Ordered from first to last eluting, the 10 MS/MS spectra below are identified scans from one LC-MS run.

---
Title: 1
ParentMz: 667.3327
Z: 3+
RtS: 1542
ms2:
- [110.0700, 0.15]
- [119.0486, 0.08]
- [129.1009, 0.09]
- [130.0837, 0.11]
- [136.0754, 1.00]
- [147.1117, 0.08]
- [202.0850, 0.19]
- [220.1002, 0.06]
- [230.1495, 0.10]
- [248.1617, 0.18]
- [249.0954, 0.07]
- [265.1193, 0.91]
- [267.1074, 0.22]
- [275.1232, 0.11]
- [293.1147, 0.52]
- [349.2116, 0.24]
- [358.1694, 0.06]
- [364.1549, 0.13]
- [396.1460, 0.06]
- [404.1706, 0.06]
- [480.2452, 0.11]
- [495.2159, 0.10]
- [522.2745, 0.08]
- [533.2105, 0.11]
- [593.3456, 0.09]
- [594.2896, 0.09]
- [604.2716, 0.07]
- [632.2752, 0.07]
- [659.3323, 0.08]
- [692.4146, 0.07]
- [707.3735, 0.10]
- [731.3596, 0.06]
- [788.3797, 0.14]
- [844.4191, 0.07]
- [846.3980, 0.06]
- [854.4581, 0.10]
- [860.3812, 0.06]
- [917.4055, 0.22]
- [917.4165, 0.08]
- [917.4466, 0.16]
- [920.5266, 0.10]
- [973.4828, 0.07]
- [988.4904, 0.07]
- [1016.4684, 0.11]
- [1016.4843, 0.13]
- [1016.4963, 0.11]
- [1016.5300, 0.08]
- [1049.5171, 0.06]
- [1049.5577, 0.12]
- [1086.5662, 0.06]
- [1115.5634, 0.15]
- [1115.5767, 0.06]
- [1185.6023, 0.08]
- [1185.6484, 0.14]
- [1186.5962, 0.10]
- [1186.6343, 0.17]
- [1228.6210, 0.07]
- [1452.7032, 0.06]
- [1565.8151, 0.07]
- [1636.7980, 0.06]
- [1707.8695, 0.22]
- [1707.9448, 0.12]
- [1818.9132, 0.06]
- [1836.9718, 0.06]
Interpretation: YEAAIEHHEEVVLMTTK
Match confidence: confident, 99%
Modifications: none
Theoretical neutral mass: 1998.9721 Da
Order taken from the database: Y1-E2, E6-H7, E10-V11, V12-L13
What each peak is: imm H at 110.0700 | y1-NH3 at 130.0837 | imm Y at 136.0754 | y1 at 147.1117 | y2-H2O at 230.1495 | y2 at 248.1617 | a2 at 265.1193 | b2 at 293.1147 | y3 at 349.2116 | b3 at 364.1549 | EHH internal at 404.1706 | y4 at 480.2452 | EHHE internal at 533.2105 | y6 at 692.4146 | y8 at 920.5266 | y9 at 1049.5577 | y10 at 1186.5962 | y12 at 1452.7032 | y13 at 1565.8151 | y15 at 1707.8695 | y16-H2O at 1818.9132

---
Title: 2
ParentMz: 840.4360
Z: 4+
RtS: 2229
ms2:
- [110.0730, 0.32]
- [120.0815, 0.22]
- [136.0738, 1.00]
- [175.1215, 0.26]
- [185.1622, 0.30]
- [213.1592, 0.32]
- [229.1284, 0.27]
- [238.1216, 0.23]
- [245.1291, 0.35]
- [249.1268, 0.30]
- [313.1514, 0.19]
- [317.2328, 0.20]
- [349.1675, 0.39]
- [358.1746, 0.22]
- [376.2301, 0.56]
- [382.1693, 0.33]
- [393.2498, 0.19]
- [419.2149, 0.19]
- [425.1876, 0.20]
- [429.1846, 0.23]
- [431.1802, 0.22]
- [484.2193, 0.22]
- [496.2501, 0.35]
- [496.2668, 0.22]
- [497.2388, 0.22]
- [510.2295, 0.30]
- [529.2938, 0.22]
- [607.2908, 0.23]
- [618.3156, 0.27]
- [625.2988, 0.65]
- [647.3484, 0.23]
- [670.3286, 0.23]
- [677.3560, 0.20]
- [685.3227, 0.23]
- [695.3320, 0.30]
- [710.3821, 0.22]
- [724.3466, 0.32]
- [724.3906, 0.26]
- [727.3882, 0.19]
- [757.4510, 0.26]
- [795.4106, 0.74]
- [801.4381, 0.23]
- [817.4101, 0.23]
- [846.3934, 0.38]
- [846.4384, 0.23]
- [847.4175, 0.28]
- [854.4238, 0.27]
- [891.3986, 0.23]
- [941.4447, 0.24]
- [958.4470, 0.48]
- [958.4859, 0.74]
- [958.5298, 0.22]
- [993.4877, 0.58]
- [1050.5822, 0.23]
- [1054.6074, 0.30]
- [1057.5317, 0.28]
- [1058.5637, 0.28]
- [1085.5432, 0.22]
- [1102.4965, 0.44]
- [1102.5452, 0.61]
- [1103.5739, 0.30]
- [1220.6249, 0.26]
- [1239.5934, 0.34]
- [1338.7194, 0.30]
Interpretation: VLYLGGASGTSVSHVADIVGPTGYVYAVEFSSR
Match confidence: probable, 90%
Modifications: none
Theoretical neutral mass: 3357.6881 Da
Order taken from the database: V1-L2, L4-T10, S11-Y24, A27-V28, F30-S32
What each peak is: imm H at 110.0730 | imm F at 120.0815 | imm Y at 136.0738 | y1 at 175.1215 | a2 at 185.1622 | b2 at 213.1592 | y2-NH3 at 245.1291 | y5(2+) at 313.1514 | b3 at 376.2301 | y4 at 496.2501 | YVYA internal at 497.2388 | y5-H2O at 607.2908 | y5 at 625.2988 | y7 at 795.4106 | y8-NH3 at 941.4447 | y8 at 958.4470 | y9 at 1057.5317 | y23(2+) at 1220.6249

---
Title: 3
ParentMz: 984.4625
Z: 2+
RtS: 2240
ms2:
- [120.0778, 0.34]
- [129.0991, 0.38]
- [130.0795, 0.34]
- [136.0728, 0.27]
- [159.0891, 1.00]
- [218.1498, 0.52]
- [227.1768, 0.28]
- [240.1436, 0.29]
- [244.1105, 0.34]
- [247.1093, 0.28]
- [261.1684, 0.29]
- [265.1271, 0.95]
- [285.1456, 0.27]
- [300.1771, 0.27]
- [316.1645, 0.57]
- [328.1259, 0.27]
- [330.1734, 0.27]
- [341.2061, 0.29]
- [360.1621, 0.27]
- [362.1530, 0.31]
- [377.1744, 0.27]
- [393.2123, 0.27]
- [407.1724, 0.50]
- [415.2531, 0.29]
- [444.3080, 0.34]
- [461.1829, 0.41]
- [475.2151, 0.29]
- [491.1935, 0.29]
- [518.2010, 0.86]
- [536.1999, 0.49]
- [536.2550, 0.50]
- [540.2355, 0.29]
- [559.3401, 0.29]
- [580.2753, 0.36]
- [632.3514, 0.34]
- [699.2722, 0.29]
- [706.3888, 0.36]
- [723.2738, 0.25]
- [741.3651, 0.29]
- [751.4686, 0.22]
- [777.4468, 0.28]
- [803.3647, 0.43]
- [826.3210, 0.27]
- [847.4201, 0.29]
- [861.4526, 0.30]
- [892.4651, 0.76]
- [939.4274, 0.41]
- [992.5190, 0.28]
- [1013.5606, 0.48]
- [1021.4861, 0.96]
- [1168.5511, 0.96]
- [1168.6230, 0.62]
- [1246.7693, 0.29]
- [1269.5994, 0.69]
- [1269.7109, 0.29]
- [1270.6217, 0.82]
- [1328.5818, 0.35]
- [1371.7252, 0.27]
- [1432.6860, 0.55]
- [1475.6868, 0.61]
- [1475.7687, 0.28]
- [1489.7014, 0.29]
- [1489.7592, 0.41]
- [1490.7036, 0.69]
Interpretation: EYWGYTFEDSMDLIAK
Match confidence: probable, 90%
Modifications: none
Theoretical neutral mass: 1966.8659 Da
Order taken from the database: E1-W3, E8-M11, D12-I14, A15-K16
What each peak is: imm Y at 136.0728 | imm W at 159.0891 | y2 at 218.1498 | YWG internal at 407.1724 | b3-H2O at 461.1829 | b4-H2O at 518.2010 | y5 at 559.3401 | b5 at 699.2722 | y9 at 1021.4861 | y10 at 1168.5511 | y11 at 1269.5994 | y12 at 1432.6860 | y13 at 1489.7014

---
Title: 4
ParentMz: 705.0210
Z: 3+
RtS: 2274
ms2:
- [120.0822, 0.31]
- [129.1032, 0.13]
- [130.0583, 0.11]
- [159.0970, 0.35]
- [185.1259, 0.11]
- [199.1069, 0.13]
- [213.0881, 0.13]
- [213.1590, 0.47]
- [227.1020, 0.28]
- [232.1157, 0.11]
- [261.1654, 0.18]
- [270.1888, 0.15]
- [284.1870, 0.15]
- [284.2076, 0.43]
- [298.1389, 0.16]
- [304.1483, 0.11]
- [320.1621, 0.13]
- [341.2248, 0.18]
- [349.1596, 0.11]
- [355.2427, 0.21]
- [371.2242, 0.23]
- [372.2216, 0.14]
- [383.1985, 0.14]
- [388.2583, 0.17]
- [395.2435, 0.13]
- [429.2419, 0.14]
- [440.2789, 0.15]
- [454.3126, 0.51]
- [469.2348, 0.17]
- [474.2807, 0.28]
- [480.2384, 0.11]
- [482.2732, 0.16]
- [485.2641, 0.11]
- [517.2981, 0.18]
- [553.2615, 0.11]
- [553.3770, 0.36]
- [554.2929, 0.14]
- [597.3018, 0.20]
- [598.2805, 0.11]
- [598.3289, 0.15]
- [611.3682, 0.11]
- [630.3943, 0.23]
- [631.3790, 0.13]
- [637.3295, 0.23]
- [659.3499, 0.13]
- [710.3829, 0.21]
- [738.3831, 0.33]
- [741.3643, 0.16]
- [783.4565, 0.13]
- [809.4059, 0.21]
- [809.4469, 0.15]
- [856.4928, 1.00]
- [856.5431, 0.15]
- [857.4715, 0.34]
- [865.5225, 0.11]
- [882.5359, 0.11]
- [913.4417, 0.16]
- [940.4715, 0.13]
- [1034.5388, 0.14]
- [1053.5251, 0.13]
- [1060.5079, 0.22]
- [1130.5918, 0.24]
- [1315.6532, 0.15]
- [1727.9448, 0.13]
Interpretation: TAFIVEHDFIMATYLADR
Match confidence: probable, 90%
Modifications: none
Theoretical neutral mass: 2112.0350 Da
Order taken from the database: T1-F3, I4-H7, Y14-R18
What each peak is: imm F at 120.0822 | b3 at 320.1621 | y5 at 637.3295 | y6 at 738.3831 | y7 at 809.4059 | b8 at 913.4417 | y8 at 940.4715 | y9 at 1053.5251 | b9 at 1060.5079 | y11 at 1315.6532

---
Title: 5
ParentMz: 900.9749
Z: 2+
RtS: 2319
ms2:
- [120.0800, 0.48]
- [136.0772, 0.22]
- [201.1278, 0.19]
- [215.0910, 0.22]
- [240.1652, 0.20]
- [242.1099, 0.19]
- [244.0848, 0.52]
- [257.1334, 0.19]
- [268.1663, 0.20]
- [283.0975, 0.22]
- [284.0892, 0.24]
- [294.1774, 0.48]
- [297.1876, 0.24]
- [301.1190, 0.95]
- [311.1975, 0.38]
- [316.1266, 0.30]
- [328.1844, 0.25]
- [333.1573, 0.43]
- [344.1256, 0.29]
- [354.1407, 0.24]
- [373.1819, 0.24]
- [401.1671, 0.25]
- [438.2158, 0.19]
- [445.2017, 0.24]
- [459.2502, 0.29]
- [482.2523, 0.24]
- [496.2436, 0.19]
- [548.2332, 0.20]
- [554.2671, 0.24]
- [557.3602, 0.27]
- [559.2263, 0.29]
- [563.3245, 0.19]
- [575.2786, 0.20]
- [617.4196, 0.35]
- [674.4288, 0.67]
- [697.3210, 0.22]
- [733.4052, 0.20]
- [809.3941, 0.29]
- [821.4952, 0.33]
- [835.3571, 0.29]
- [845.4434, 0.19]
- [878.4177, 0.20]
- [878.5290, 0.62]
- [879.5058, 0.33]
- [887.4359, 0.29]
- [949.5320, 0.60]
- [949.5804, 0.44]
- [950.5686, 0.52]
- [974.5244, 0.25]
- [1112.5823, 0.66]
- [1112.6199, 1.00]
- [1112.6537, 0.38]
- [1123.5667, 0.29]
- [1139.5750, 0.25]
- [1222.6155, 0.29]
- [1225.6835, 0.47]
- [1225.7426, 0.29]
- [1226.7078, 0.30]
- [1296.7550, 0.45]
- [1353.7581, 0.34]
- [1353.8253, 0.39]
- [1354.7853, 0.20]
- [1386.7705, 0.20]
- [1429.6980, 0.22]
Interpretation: NEGFGALYAGFGPILFK
Match confidence: confident, 99%
Modifications: none
Theoretical neutral mass: 1799.9247 Da
Order taken from the database: N1-G3, G12-L15, F16-K17
What each peak is: imm F at 120.0800 | imm Y at 136.0772 | GPI internal at 268.1663 | b3-NH3 at 284.0892 | y2 at 294.1774 | b3 at 301.1190 | GFGA internal at 333.1573 | y6 at 674.4288 | y7 at 821.4952 | b8-NH3 at 835.3571 | y8 at 878.5290 | y9 at 949.5320 | y10 at 1112.6199 | y11 at 1225.6835 | y12 at 1296.7550 | y13 at 1353.7581

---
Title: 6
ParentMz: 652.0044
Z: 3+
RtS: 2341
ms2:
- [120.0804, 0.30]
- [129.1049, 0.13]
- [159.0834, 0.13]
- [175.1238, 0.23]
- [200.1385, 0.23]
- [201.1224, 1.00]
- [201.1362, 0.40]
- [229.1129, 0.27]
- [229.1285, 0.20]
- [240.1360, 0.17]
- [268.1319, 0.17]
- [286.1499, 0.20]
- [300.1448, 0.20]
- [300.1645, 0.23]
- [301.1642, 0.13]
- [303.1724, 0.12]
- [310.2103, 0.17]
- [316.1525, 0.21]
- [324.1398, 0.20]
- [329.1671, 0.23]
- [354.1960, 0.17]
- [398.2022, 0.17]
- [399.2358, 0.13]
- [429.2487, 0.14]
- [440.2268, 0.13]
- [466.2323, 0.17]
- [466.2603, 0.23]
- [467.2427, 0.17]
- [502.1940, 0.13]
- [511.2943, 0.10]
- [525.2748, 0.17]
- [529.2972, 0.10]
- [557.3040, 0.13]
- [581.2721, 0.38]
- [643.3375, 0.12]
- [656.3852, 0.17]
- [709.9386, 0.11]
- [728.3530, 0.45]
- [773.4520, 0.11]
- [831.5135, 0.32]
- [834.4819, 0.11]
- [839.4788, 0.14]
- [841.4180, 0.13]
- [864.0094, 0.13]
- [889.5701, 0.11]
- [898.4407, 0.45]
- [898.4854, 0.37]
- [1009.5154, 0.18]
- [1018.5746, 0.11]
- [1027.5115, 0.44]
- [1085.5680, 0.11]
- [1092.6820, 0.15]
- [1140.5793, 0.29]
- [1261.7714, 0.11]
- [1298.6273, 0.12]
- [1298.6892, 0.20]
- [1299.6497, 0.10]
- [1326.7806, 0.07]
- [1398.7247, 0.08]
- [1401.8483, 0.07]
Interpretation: DIAVSAVGTIEGLFDYQR
Match confidence: probable, 90%
Modifications: none
Theoretical neutral mass: 1952.9844 Da
Order taken from the database: D1-A6, G8-T9, I10-E11, L13-F14, Q17-R18
What each peak is: imm F at 120.0804 | a2 at 201.1224 | y2-NH3 at 286.1499 | y2 at 303.1724 | y3 at 466.2323 | a6 at 529.2972 | b6 at 557.3040 | y4 at 581.2721 | y6 at 841.4180 | y7 at 898.4407 | y9 at 1140.5793 | y11 at 1298.6273

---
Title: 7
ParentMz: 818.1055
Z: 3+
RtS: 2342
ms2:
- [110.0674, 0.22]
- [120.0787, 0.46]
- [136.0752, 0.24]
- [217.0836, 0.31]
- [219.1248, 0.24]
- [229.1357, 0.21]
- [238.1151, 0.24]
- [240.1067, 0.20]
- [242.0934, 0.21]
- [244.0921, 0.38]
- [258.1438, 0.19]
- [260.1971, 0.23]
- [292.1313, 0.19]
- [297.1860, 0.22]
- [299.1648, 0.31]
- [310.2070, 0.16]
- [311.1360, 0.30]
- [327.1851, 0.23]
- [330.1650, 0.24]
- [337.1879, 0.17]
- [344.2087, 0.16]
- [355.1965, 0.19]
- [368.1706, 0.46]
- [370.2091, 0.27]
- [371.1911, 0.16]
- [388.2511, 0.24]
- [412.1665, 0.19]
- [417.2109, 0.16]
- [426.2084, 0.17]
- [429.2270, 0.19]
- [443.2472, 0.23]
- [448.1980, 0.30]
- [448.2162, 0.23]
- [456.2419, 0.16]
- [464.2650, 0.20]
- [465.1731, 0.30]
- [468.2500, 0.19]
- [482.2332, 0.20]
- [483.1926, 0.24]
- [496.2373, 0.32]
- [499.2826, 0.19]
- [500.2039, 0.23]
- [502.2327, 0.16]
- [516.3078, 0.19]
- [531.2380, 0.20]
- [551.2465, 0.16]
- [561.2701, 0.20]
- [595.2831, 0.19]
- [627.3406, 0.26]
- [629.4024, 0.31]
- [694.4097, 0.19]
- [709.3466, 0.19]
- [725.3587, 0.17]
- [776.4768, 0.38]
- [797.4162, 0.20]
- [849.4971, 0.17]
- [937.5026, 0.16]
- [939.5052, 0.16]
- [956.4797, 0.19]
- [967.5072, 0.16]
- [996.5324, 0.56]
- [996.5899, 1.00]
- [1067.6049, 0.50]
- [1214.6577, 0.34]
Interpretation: NEGAGALLTGVGPTFAGYFLQGALK
Match confidence: probable, 90%
Modifications: none
Theoretical neutral mass: 2451.2798 Da
Order taken from the database: N1-E2, G3-A6, L7-T14, G17-Y18, G22-A23, L24-K25
What each peak is: imm F at 120.0787 | imm Y at 136.0752 | b2 at 244.0921 | TGV internal at 258.1438 | y2 at 260.1971 | AGY internal at 292.1313 | VGPT internal at 355.1965 | LQGA internal at 370.2091 | y4 at 388.2511 | PTFA internal at 417.2109 | b6-NH3 at 483.1926 | y5-NH3 at 499.2826 | b6 at 500.2039 | y5 at 516.3078 | b7-H2O at 595.2831 | y6 at 629.4024 | b8-NH3 at 709.3466 | y7 at 776.4768 | y9 at 996.5324 | y10 at 1067.6049 | y11 at 1214.6577

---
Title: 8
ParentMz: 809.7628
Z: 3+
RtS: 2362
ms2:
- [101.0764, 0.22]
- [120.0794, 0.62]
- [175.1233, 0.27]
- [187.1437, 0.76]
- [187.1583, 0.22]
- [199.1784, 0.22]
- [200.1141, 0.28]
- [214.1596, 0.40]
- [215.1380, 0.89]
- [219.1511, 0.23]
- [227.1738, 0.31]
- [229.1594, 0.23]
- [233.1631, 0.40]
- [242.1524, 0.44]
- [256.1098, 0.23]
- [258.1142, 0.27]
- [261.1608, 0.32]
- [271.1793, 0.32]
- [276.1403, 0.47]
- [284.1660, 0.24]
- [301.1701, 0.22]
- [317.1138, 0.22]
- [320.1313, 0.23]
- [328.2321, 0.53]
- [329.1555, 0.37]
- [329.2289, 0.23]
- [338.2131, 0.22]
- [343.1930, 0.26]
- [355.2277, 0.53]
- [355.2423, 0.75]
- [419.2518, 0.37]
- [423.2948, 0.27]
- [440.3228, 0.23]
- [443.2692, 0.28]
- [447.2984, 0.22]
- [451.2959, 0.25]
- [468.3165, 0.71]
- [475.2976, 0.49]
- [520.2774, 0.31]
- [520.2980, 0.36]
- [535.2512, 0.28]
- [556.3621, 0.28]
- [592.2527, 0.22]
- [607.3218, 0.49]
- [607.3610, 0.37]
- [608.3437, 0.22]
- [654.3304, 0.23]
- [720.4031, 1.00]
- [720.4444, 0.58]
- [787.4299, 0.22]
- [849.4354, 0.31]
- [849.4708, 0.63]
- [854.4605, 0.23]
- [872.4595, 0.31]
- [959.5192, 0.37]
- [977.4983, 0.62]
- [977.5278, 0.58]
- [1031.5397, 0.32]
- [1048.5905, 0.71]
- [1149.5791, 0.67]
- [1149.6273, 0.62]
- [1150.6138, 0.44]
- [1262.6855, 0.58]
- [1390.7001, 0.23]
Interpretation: TILFVGDGSFQLTAQELSTMIR
Match confidence: probable, 90%
Modifications: none
Theoretical neutral mass: 2426.2515 Da
Order taken from the database: T1-I2, L3-F4, V5-Q11, T13-A14, M20-R22
What each peak is: imm F at 120.0794 | a2 at 187.1437 | b2 at 215.1380 | y2-NH3 at 271.1793 | y3 at 419.2518 | a4 at 447.2984 | b4 at 475.2976 | y4 at 520.2980 | y5 at 607.3218 | y6 at 720.4031 | y7 at 849.4354 | b9-H2O at 872.4595 | y8 at 977.4983 | y10 at 1149.5791 | y11 at 1262.6855

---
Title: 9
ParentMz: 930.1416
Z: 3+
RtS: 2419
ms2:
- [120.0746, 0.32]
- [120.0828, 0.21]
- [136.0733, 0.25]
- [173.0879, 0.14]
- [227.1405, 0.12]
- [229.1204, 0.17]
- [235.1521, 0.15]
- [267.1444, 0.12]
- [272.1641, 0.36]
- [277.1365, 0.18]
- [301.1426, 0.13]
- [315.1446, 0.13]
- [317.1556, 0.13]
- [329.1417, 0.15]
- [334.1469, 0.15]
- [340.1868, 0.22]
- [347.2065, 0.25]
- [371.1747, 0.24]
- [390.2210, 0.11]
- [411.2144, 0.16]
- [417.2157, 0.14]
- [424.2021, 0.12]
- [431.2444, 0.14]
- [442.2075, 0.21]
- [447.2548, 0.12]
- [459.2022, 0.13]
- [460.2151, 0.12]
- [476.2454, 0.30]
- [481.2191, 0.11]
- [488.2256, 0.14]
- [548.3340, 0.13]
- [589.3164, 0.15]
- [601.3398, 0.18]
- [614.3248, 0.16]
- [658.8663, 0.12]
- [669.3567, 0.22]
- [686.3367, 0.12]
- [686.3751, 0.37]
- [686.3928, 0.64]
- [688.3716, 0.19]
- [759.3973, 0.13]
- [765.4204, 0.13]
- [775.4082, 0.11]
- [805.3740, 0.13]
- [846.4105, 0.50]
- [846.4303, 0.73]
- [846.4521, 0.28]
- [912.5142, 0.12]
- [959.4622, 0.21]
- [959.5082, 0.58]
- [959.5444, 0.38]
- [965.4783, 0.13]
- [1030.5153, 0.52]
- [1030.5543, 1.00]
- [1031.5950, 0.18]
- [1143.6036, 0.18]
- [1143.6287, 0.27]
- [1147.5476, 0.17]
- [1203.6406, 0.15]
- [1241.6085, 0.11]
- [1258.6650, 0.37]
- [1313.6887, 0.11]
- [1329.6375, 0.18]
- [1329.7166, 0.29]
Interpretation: TAVYLASSATAEFFADIALC(+57.02)PLEATR
Match confidence: probable, 90%
Modifications: carbamidomethylation on C20
Theoretical neutral mass: 2787.3789 Da
Order taken from the database: T1-V3, Y4-T10, A11-F14, P21-L22, A24-R26
What each peak is: imm F at 120.0828 | imm Y at 136.0733 | DI internal at 229.1204 | b3 at 272.1641 | PLE internal at 340.1868 | y3 at 347.2065 | LC(+57.02)P internal at 371.1747 | b4-H2O at 417.2157 | y4 at 476.2454 | b6-H2O at 601.3398 | y6-NH3 at 669.3567 | y6 at 686.3751 | b7-H2O at 688.3716 | b8-H2O at 775.4082 | y7 at 846.4105 | b9-H2O at 846.4303 | y8 at 959.5082 | b10 at 965.4783 | y9 at 1030.5543 | y10 at 1143.6287 | b12-H2O at 1147.5476 | y11-NH3 at 1241.6085 | y11 at 1258.6650 | y12 at 1329.7166

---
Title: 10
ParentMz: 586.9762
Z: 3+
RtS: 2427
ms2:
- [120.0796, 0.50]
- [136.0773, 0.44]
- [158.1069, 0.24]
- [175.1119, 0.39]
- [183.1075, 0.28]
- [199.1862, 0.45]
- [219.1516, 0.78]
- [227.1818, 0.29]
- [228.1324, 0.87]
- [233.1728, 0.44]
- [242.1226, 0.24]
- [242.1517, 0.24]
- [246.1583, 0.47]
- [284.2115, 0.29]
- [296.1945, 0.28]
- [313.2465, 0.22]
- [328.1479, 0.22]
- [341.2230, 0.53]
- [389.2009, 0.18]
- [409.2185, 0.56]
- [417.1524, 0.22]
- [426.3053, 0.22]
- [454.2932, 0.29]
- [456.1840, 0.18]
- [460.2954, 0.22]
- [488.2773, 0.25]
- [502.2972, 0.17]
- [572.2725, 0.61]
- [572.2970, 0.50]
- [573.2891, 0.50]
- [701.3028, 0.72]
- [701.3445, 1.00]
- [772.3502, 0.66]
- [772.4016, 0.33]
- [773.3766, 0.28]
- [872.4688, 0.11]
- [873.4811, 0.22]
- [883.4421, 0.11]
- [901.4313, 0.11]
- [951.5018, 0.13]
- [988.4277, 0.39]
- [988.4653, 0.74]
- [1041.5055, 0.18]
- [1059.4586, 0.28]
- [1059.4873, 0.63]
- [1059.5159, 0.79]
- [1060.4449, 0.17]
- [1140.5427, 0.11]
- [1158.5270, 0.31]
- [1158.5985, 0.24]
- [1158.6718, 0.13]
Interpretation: GAVLLFVASEAEYYAR
Match confidence: confident, 99%
Modifications: none
Theoretical neutral mass: 1757.8988 Da
Order taken from the database: G1-V3, S9-E10, A11-E12, A15-R16
What each peak is: imm F at 120.0796 | imm Y at 136.0773 | b3 at 228.1324 | y2 at 246.1583 | b4 at 341.2230 | y3 at 409.2185 | a5 at 426.3053 | b5 at 454.2932 | y4 at 572.2725 | y12-NH3(2+) at 701.3445 | y6 at 772.3502 | y8 at 988.4277 | y9 at 1059.4873 | y10-H2O at 1140.5427 | y10 at 1158.5270

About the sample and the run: Peptides were generated by digestion with trypsin.